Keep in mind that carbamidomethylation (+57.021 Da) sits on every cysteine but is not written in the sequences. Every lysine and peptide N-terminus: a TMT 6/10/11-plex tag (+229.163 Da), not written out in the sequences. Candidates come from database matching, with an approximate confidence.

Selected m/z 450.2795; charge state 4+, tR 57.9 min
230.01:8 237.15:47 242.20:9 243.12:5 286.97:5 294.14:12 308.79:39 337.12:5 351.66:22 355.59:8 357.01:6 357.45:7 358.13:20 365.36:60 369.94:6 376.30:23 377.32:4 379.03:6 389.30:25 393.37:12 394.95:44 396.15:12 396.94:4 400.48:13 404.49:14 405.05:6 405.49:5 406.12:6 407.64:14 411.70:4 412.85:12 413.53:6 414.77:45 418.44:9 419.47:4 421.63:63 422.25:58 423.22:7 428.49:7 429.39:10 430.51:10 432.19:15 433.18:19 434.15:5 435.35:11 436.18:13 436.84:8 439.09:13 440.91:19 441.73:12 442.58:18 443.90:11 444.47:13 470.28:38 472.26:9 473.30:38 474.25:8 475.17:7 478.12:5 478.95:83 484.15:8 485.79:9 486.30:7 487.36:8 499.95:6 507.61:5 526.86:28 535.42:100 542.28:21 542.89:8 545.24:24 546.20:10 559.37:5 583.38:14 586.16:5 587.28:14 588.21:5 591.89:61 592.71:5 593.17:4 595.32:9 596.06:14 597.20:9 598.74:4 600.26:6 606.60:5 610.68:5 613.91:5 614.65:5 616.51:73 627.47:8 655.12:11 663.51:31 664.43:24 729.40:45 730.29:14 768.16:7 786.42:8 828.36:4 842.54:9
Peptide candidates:
1. SDIALIQIQNPK (confidence 99%)
Elemental formula: C75[13C]8H142N18[15N]2O23 | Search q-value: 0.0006 | Protein match: Periplasmic serine endoprotease DegP (degP, P0C0V1) | Stretches of unproven order: S1-D2
Peak annotations:
ion	m/z
y7++	535.42
y6++	478.95
b6++	421.63
y8++	591.89
y2++	237.15
b5	729.40
y5++	414.77
y2	473.30
b10++	663.51
b3	545.24
y1	376.30
b8++	542.28
b2	432.19
y3	587.28
b5 isotope	730.29
b3 isotope	546.20
b7++	485.79
b6	842.54
y2 isotope	474.25
y9++	627.47
y3 isotope	588.21
y1 isotope	377.32

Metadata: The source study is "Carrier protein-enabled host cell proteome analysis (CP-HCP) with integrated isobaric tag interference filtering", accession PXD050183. The sample was obtained from Escherichia coli. Sample details: strain: DH5-alpha; material: cell lysate digest; medium: LB broth. Protein digestion was performed with trypsin. The instrument was Orbitrap Fusion, and the fragmentation method was CID. Expect fragment mass errors of up to 0.5 m/z.